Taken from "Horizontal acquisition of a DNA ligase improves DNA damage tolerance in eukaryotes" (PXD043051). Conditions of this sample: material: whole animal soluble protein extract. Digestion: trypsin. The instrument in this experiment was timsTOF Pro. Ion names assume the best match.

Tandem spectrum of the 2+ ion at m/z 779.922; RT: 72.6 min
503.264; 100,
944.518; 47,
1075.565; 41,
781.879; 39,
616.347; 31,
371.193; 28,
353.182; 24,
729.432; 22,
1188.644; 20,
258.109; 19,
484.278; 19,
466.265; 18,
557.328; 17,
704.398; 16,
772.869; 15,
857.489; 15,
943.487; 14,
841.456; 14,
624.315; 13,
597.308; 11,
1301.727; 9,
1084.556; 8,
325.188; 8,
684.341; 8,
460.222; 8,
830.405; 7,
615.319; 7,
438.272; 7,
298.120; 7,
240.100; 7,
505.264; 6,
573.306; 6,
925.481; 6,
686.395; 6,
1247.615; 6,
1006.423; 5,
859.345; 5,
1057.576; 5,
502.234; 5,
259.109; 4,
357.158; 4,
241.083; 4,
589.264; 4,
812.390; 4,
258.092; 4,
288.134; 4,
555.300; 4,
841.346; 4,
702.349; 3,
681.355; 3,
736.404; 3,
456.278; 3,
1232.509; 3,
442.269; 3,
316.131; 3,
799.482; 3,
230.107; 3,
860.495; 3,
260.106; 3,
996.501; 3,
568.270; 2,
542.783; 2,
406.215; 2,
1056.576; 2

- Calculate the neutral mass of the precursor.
  1557.829 Da, calculated as (m/z − 1.00728) × 2.

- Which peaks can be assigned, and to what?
  y3 +C[Carbamidomethyl]VK	406.215
y4 +P	503.264
y5 +L	616.347
y6 +I	729.432
y7 +Q	857.489
y8 +S	944.518
y9 +M	1075.565
y10 +I	1188.644
y11 +I	1301.727
b2 +EQ	258.109
b3 +I	371.193
b4 +I	484.278
b5 +M	615.319
b6 +S	702.349
b7 +Q	830.405
b8 +I	943.487
b9 +L	1056.576
b2-H2O	240.100
b2-NH3	241.083
b3-H2O	353.182
b4-H2O	466.265
b5-H2O	597.308
b6-H2O	684.341
b7-H2O	812.390
b8-H2O	925.481
a4	456.278
internal-PC[Carbamidomethyl]	258.092
internal-C[Carbamidomethyl]V	260.106
internal-PC[Carbamidomethyl]V	357.158
internal-SQIL	442.269
internal-IMSQ	460.222

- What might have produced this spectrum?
  - EQIIMSQILPC[Carbamidomethyl]VK	0.99